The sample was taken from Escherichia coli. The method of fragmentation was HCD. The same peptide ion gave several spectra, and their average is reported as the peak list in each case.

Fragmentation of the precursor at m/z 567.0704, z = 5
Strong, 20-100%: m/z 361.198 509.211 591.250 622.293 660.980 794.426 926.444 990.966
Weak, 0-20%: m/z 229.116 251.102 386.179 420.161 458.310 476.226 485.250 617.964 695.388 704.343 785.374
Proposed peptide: EDRGTEITLHLREGEDEFLDDWR (probable)
Backbone bonds with an ion: 5 of 22
Organism: Escherichia coli
Order not fixed by the main ion series: E1-D16, F18-L19, W22-R23
Annotation: 361.198 is y2, 476.226 is y3, 591.250 is y4, 926.444 is b16++, 617.964 is b16+++, 990.966 is b17++, 660.980 is b17+++, 229.116 is internal LD